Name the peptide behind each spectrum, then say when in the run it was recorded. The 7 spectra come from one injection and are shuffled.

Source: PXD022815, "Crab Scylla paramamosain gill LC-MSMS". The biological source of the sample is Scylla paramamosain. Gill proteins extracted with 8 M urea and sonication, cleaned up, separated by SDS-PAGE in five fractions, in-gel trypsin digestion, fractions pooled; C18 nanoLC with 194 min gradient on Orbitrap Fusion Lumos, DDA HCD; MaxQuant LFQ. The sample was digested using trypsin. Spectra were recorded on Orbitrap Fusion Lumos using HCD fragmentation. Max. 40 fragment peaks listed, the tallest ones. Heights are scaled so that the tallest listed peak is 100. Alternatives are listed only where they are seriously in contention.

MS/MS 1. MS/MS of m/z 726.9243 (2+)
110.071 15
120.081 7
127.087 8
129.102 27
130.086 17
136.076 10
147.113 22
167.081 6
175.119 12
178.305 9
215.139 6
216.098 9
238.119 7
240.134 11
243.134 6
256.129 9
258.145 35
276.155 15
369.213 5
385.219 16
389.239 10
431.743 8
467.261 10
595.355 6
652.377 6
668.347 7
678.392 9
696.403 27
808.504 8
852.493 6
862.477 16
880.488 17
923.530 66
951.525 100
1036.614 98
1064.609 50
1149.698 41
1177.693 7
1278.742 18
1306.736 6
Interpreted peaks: 147.113 y1 | 276.155 y2 | 389.239 y3 | 385.219 b3 | 595.355 b5 | 696.403 b6 | 880.488 b8 | 951.525 b9 | 1064.609 b10 | 1177.693 b11 | 1306.736 b12 | 129.102 y1-H2O | 130.086 y1-NH3 | 258.145 y2-H2O | 678.392 b6-H2O | 862.477 b8-H2O | 431.743 b8-H2O++ | 467.261 b9-H2O++ | 852.493 a8 | 923.530 a9 | 1036.614 a10 | 1149.698 a11 | 1278.742 a12 | 215.139 int(LT) | 238.119 int(PSA-H2O) | 243.134 int(IE) | 256.129 int(PSA) | 369.213 int(PSAI)
Candidate: LDRPLTPSAIIEK [99%]
Retention time: 28.3 min

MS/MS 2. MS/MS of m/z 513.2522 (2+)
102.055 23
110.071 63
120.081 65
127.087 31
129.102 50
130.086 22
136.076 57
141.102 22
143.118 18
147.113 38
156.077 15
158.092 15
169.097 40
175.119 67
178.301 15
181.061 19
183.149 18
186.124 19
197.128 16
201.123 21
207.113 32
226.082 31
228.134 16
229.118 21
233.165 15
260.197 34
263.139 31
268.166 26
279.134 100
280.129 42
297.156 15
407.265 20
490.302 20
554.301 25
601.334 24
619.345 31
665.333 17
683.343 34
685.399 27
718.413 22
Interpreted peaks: 147.113 y1 | 260.197 y2 | 407.265 y3 | 554.301 y4 | 683.343 y5 | 129.102 y1-H2O | 130.086 y1-NH3 | 490.302 y4-CH4SO | 619.345 y5-CH4SO | 665.333 y5-H2O | 718.413 y6-CH4SO | 226.082 b2-H2O | 102.055 a1 | 120.081 immonium F
Candidate: ENVEM[Oxidation]FLK [99%]
Retention time: 29.2 min

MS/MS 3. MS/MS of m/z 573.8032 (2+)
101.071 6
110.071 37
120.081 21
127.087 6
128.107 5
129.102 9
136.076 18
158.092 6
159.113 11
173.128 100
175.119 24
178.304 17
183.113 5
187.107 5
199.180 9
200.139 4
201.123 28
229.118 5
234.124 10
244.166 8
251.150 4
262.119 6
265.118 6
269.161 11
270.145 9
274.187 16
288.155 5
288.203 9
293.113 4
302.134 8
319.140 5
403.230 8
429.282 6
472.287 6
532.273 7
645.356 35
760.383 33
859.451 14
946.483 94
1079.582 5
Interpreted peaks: 175.119 y1 | 274.187 y2 | 403.230 y3 | 532.273 y4 | 645.356 y5 | 760.383 y6 | 859.451 y7 | 946.483 y8 | 201.123 b2 | 288.155 b3 | 158.092 y1-NH3 | 183.113 b2-H2O | 270.145 b3-H2O | 173.128 a2 | 159.113 int(VS-CO) | 187.107 int(VS) | 229.118 int(DL) | 302.134 int(SVD)
Candidate: TVSVDLEEVR [99%]
Retention time: 29.0 min

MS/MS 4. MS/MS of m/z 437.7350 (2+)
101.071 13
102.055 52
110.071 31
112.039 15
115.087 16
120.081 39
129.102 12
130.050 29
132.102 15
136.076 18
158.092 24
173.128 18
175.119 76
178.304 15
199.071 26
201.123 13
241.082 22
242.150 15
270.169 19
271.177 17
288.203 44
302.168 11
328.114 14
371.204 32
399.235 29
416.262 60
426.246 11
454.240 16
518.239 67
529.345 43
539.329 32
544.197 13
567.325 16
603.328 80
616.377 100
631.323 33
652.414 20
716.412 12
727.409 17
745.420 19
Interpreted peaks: 175.119 y1 | 288.203 y2 | 416.262 y3 | 529.345 y4 | 616.377 y5 | 745.420 y6 | 130.050 b1 | 158.092 y1-NH3 | 271.177 y2-NH3 | 399.235 y3-NH3 | 727.409 y6-H2O | 241.082 b2-H2O | 328.114 b3-H2O | 102.055 a1 | 173.128 int(SL-CO) | 201.123 int(SL) | 242.150 int(LQ) | 101.071 immonium Q
Candidate: [Acetyl]-SESLQLR [99%]
Retention time: 29.1 min

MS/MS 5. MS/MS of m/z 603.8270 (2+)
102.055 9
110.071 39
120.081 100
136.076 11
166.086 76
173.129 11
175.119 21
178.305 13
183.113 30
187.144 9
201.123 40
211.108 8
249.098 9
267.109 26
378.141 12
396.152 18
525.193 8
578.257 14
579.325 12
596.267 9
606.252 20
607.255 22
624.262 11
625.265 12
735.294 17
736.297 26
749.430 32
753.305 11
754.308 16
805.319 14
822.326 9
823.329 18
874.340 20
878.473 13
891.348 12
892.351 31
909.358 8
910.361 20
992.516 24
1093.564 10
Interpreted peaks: 175.119 y1 | 579.325 y4 | 749.430 y6 | 878.473 y7 | 992.516 y8 | 1093.564 y9 | 187.144 a2 | 102.055 immonium E | 136.076 immonium Y
Candidate: LTNEGIQYLR [99%]
Retention time: 27.0 min

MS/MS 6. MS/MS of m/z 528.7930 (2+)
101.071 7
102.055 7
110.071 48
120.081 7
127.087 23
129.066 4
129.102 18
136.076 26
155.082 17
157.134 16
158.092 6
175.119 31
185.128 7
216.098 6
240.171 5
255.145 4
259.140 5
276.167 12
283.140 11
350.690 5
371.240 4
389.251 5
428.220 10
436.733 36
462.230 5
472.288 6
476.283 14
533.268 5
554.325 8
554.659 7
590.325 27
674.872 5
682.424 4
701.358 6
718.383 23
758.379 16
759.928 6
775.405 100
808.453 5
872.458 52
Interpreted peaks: 175.119 y1 | 276.167 y2 | 389.251 y3 | 476.283 y4 | 590.325 y5 | 718.383 y6 | 775.405 y7 | 872.458 y8 | 436.733 y8++ | 185.128 b2 | 158.092 y1-NH3 | 259.140 y2-NH3 | 371.240 y3-H2O | 701.358 y6-NH3 | 350.690 y6-H2O++ | 758.379 y7-NH3 | 428.220 y8-NH3++ | 157.134 a2 | 127.087 int(PG-CO) | 155.082 int(PG) | 283.140 int(PGQ) | 101.071 immonium Q
Candidate: LAPGQNSITR [99%]
Retention time: 14.7 min

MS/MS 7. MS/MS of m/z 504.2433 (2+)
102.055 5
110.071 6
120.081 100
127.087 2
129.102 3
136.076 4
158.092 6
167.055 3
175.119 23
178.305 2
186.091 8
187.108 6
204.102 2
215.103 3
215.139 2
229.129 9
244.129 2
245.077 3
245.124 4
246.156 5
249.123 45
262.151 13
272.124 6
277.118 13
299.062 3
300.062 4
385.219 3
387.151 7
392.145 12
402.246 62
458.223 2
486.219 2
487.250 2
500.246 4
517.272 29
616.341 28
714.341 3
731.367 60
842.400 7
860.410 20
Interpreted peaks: 175.119 y1 | 246.156 y2 | 402.246 y4 | 517.272 y5 | 616.341 y6 | 731.367 y7 | 860.410 y8 | 277.118 b2 | 392.145 b3 | 158.092 y1-NH3 | 229.129 y2-NH3 | 385.219 y4-NH3 | 500.246 y5-NH3 | 714.341 y7-NH3 | 842.400 y8-H2O | 249.123 a2 | 187.108 int(DV-CO) | 215.103 int(DV) | 245.077 int(ED) | 272.124 int(VDG) | 387.151 int(DVDG) | 102.055 immonium E | 120.081 immonium F
Candidate: FEDVDGVAR [99%]
Retention time: 19.8 min